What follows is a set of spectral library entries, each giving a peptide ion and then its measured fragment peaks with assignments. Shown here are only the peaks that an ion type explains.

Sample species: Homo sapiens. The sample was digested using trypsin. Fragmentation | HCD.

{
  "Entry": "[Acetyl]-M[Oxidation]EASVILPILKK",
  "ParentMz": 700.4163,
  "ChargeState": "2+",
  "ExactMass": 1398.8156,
  "msms": [
  {"mz": 129.102, "intensity": 2098, "assignment": "y(1)-H2O"},
  {"mz": 130.086, "intensity": 470, "assignment": "y(1)-NH3"},
  {"mz": 147.113, "intensity": 836, "assignment": "y(1)"},
  {"mz": 162.059, "intensity": 567, "assignment": "a(1)"},
  {"mz": 183.149, "intensity": 435, "assignment": "internal LP-CO"},
  {"mz": 187.108, "intensity": 306, "assignment": "internal SV"},
  {"mz": 190.053, "intensity": 10000, "assignment": "b(1)"},
  {"mz": 211.144, "intensity": 1145, "assignment": "internal LP"},
  {"mz": 242.187, "intensity": 1113, "assignment": "internal LK"},
  {"mz": 255.098, "intensity": 1368, "assignment": "b(2)-CH4SO"},
  {"mz": 258.145, "intensity": 343, "assignment": "internal ASV"},
  {"mz": 270.109, "intensity": 969, "assignment": "internal EAS-H2O"},
  {"mz": 275.208, "intensity": 1278, "assignment": "y(2)"},
  {"mz": 288.119, "intensity": 515, "assignment": "internal EAS"},
  {"mz": 300.192, "intensity": 835, "assignment": "internal SVI"},
  {"mz": 319.096, "intensity": 5581, "assignment": "b(2)"},
  {"mz": 324.228, "intensity": 2115, "assignment": "internal ILP"},
  {"mz": 326.135, "intensity": 610, "assignment": "b(3)-CH4SO"},
  {"mz": 388.292, "intensity": 1368, "assignment": "y(3)"},
  {"mz": 390.133, "intensity": 2546, "assignment": "b(3)"},
  {"mz": 413.167, "intensity": 353, "assignment": "b(4)-CH4SO"},
  {"mz": 413.276, "intensity": 478, "assignment": "internal SVIL"},
  {"mz": 437.311, "intensity": 699, "assignment": "internal ILPI"},
  {"mz": 452.323, "intensity": 1671, "assignment": "internal PILK"},
  {"mz": 459.154, "intensity": 1736, "assignment": "b(4)-H2O"},
  {"mz": 477.165, "intensity": 689, "assignment": "b(4)"},
  {"mz": 512.235, "intensity": 352, "assignment": "b(5)-CH4SO"},
  {"mz": 558.223, "intensity": 1300, "assignment": "b(5)-H2O"},
  {"mz": 576.234, "intensity": 364, "assignment": "b(5)"},
  {"mz": 598.429, "intensity": 6543, "assignment": "y(5)"},
  {"mz": 711.513, "intensity": 2299, "assignment": "y(6)"},
  {"mz": 824.597, "intensity": 3894, "assignment": "y(7)"},
  {"mz": 923.665, "intensity": 1552, "assignment": "y(8)"},
  {"mz": 1010.697, "intensity": 4453, "assignment": "y(9)"},
  {"mz": 1081.735, "intensity": 1274, "assignment": "y(10)"},
  {"mz": 1210.776, "intensity": 1860, "assignment": "y(11)"}
]
}
Chance of being right: 99%

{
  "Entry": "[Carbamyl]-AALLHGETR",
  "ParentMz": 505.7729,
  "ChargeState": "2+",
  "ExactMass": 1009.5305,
  "msms": [
  {"mz": 175.119, "intensity": 959, "assignment": "y(1)"},
  {"mz": 186.087, "intensity": 4749, "assignment": "b(2)"},
  {"mz": 199.180, "intensity": 1338, "assignment": "internal LL-CO"},
  {"mz": 223.155, "intensity": 477, "assignment": "internal LH-CO"},
  {"mz": 227.175, "intensity": 252, "assignment": "internal LL"},
  {"mz": 251.150, "intensity": 468, "assignment": "internal LH"},
  {"mz": 271.176, "intensity": 1659, "assignment": "a(3)"},
  {"mz": 276.166, "intensity": 2061, "assignment": "y(2)"},
  {"mz": 299.171, "intensity": 3398, "assignment": "b(3)"},
  {"mz": 300.147, "intensity": 3789, "assignment": "y(5)++"},
  {"mz": 356.690, "intensity": 1843, "assignment": "y(6)++"},
  {"mz": 405.211, "intensity": 285, "assignment": "y(3)"},
  {"mz": 412.256, "intensity": 266, "assignment": "b(4)"},
  {"mz": 413.232, "intensity": 1022, "assignment": "y(7)++"},
  {"mz": 448.748, "intensity": 851, "assignment": "y(8)++"},
  {"mz": 462.228, "intensity": 4473, "assignment": "y(4)"},
  {"mz": 582.263, "intensity": 688, "assignment": "y(5)-NH3"},
  {"mz": 599.288, "intensity": 10000, "assignment": "y(5)"},
  {"mz": 712.374, "intensity": 6543, "assignment": "y(6)"},
  {"mz": 825.459, "intensity": 1719, "assignment": "y(7)"},
  {"mz": 896.497, "intensity": 278, "assignment": "y(8)"}
]
}
Chance of being right: 99%

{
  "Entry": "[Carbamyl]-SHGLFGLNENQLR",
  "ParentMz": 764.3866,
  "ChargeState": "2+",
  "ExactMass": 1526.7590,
  "msms": [
  {"mz": 120.081, "intensity": 1254, "assignment": "Imm-F"},
  {"mz": 175.119, "intensity": 1833, "assignment": "y(1)"},
  {"mz": 195.087, "intensity": 1207, "assignment": "internal HG"},
  {"mz": 250.093, "intensity": 1766, "assignment": "b(2)-H2O"},
  {"mz": 268.104, "intensity": 2661, "assignment": "b(2)"},
  {"mz": 325.125, "intensity": 6113, "assignment": "b(3)"},
  {"mz": 438.209, "intensity": 3899, "assignment": "b(4)"},
  {"mz": 530.305, "intensity": 1113, "assignment": "y(4)"},
  {"mz": 585.278, "intensity": 1157, "assignment": "b(5)"},
  {"mz": 642.301, "intensity": 827, "assignment": "b(6)"},
  {"mz": 659.353, "intensity": 884, "assignment": "y(5)"},
  {"mz": 668.319, "intensity": 1321, "assignment": "b(12)-H2O++"},
  {"mz": 699.366, "intensity": 4534, "assignment": "y(12)++"},
  {"mz": 755.384, "intensity": 891, "assignment": "b(7)"},
  {"mz": 755.874, "intensity": 1763, "assignment": "p-NH3++"},
  {"mz": 756.373, "intensity": 1793, "assignment": "p-NH3++ iso1"},
  {"mz": 773.386, "intensity": 2490, "assignment": "y(6)"},
  {"mz": 943.494, "intensity": 8696, "assignment": "y(8)"},
  {"mz": 1090.563, "intensity": 10000, "assignment": "y(9)"},
  {"mz": 1203.647, "intensity": 3193, "assignment": "y(10)"},
  {"mz": 1260.668, "intensity": 8687, "assignment": "y(11)"}
]
}
Chance of being right: 99%

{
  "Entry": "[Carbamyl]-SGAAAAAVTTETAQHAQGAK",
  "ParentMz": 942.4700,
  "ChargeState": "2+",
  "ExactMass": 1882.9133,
  "msms": [
  {"mz": 129.103, "intensity": 315, "assignment": "y(1)-H2O"},
  {"mz": 147.113, "intensity": 320, "assignment": "y(1)"},
  {"mz": 231.107, "intensity": 318, "assignment": "a(3)"},
  {"mz": 259.103, "intensity": 3057, "assignment": "b(3)"},
  {"mz": 275.171, "intensity": 432, "assignment": "y(3)"},
  {"mz": 330.140, "intensity": 4929, "assignment": "b(4)"},
  {"mz": 401.176, "intensity": 6650, "assignment": "b(5)"},
  {"mz": 403.227, "intensity": 315, "assignment": "y(4)"},
  {"mz": 472.214, "intensity": 8408, "assignment": "b(6)"},
  {"mz": 474.266, "intensity": 836, "assignment": "y(5)"},
  {"mz": 543.251, "intensity": 6235, "assignment": "b(7)"},
  {"mz": 611.323, "intensity": 1616, "assignment": "y(6)"},
  {"mz": 621.800, "intensity": 387, "assignment": "y(12)++"},
  {"mz": 642.323, "intensity": 1782, "assignment": "b(8)"},
  {"mz": 706.858, "intensity": 1027, "assignment": "y(14)++"},
  {"mz": 739.379, "intensity": 923, "assignment": "y(7)"},
  {"mz": 742.375, "intensity": 1189, "assignment": "y(15)++"},
  {"mz": 743.368, "intensity": 928, "assignment": "b(9)"},
  {"mz": 777.892, "intensity": 442, "assignment": "y(16)++"},
  {"mz": 810.415, "intensity": 1776, "assignment": "y(8)"},
  {"mz": 813.405, "intensity": 829, "assignment": "y(17)++"},
  {"mz": 877.434, "intensity": 1066, "assignment": "y(19)++"},
  {"mz": 911.469, "intensity": 2520, "assignment": "y(9)"},
  {"mz": 933.452, "intensity": 870, "assignment": "p-H2O++"},
  {"mz": 1040.505, "intensity": 1720, "assignment": "y(10)"},
  {"mz": 1141.564, "intensity": 3330, "assignment": "y(11)"},
  {"mz": 1224.595, "intensity": 764, "assignment": "y(12)-H2O"},
  {"mz": 1242.604, "intensity": 10000, "assignment": "y(12)"},
  {"mz": 1341.668, "intensity": 4924, "assignment": "y(13)"},
  {"mz": 1412.709, "intensity": 4868, "assignment": "y(14)"},
  {"mz": 1483.745, "intensity": 2466, "assignment": "y(15)"},
  {"mz": 1554.771, "intensity": 1306, "assignment": "y(16)"}
]
}
Chance of being right: 90%

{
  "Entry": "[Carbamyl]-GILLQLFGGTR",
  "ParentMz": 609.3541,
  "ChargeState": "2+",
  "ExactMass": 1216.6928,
  "msms": [
  {"mz": 120.081, "intensity": 270, "assignment": "Imm-F"},
  {"mz": 158.093, "intensity": 122, "assignment": "y(1)-NH3"},
  {"mz": 175.119, "intensity": 751, "assignment": "y(1)"},
  {"mz": 186.123, "intensity": 1251, "assignment": "a(2)"},
  {"mz": 199.180, "intensity": 884, "assignment": "internal IL-CO"},
  {"mz": 214.118, "intensity": 8477, "assignment": "b(2)"},
  {"mz": 227.174, "intensity": 680, "assignment": "internal IL"},
  {"mz": 242.149, "intensity": 809, "assignment": "internal LQ"},
  {"mz": 299.207, "intensity": 1191, "assignment": "a(3)"},
  {"mz": 327.202, "intensity": 8657, "assignment": "b(3)"},
  {"mz": 333.187, "intensity": 611, "assignment": "y(3)"},
  {"mz": 355.233, "intensity": 979, "assignment": "internal LLQ"},
  {"mz": 373.185, "intensity": 347, "assignment": "y(4)-NH3"},
  {"mz": 380.708, "intensity": 441, "assignment": "y(7)-H2O++"},
  {"mz": 390.209, "intensity": 2986, "assignment": "y(4)"},
  {"mz": 440.286, "intensity": 2094, "assignment": "b(4)"},
  {"mz": 520.250, "intensity": 355, "assignment": "y(5)-NH3"},
  {"mz": 537.276, "intensity": 5791, "assignment": "y(5)"},
  {"mz": 568.343, "intensity": 142, "assignment": "b(5)"},
  {"mz": 632.344, "intensity": 124, "assignment": "y(6)-H2O"},
  {"mz": 633.331, "intensity": 117, "assignment": "y(6)-NH3"},
  {"mz": 650.360, "intensity": 6313, "assignment": "y(6)"},
  {"mz": 681.431, "intensity": 403, "assignment": "b(6)"},
  {"mz": 760.403, "intensity": 807, "assignment": "y(7)-H2O"},
  {"mz": 761.394, "intensity": 1718, "assignment": "y(7)-NH3"},
  {"mz": 778.418, "intensity": 10000, "assignment": "y(7)"},
  {"mz": 873.491, "intensity": 156, "assignment": "y(8)-H2O"},
  {"mz": 874.477, "intensity": 462, "assignment": "y(8)-NH3"},
  {"mz": 891.502, "intensity": 8516, "assignment": "y(8)"},
  {"mz": 987.552, "intensity": 231, "assignment": "y(9)-NH3"},
  {"mz": 1004.587, "intensity": 2571, "assignment": "y(9)"}
]
}
Chance of being right: 99%